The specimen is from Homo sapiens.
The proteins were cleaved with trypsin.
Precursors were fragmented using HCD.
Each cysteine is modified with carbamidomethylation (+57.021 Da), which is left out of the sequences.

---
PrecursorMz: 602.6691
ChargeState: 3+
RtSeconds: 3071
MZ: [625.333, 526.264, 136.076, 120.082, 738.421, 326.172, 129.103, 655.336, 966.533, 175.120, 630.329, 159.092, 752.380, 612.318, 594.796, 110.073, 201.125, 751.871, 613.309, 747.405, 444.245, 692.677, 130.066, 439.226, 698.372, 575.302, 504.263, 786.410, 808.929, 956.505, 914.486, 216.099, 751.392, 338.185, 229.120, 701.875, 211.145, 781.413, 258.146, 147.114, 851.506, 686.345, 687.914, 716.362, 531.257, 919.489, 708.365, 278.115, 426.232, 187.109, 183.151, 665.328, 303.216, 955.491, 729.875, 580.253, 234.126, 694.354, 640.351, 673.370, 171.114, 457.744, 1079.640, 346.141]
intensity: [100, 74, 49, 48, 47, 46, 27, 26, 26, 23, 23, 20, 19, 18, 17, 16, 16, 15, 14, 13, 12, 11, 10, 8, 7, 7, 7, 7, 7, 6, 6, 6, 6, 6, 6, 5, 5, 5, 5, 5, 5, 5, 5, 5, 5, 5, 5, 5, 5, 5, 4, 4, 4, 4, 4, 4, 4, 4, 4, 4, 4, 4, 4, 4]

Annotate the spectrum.
175.120 -> y1; 338.185 -> y2; 439.226 -> y3; 526.264 -> y4; 625.333 -> y5; 738.421 -> y6; 851.506 -> y7; 966.533 -> y8; 531.257 -> b5; 630.329 -> b6; 955.491 -> b9; 612.318 -> b6-H2O; 171.114 -> internal-VA; 183.151 -> internal-PL-CO; 187.109 -> internal-SV; 201.125 -> internal-LD-CO; 211.145 -> internal-PL; 229.120 -> internal-LD; 258.146 -> internal-SVA; 326.172 -> internal-PLD; 136.076 -> Y immonium; 159.092 -> W immonium

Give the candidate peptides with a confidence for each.
WSSVAVPLDLLVSTYR - 0.99

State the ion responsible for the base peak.
The signal at m/z 625.333 is annotated y5: the last 5 residues (VSTYR), charge 1+.

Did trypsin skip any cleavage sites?
None present.

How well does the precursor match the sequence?
Calculated m/z: 602.6647; error: +7.3 ppm.